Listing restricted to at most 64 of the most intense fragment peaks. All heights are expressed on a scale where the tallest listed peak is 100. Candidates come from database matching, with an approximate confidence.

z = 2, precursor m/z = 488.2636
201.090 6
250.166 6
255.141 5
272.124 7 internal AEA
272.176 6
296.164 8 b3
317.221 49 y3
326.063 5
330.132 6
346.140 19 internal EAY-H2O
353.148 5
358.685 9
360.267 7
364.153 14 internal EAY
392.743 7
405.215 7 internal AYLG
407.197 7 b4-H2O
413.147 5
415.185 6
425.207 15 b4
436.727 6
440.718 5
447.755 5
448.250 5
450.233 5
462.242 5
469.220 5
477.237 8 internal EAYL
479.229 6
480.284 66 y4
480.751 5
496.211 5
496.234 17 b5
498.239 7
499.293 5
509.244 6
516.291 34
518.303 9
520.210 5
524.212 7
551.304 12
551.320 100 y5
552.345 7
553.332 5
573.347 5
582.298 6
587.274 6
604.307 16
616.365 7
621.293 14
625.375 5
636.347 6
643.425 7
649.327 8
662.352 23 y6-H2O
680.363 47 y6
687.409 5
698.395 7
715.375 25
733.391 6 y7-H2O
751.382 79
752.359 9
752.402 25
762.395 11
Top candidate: (pyro)-EIAEAYLGK (50%) / other (50%)
Neutral mass: 974.513 Da

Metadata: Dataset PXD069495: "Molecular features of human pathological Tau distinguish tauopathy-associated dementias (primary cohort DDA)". Sample source (organism): Homo sapiens. Experimental condition: material: cerebral cortex; clinical group: chronic traumatic encephalopathy; extract: sarkosyl-insoluble fraction. enzyme=trypsin. Acquisition instrument: timsTOF Pro.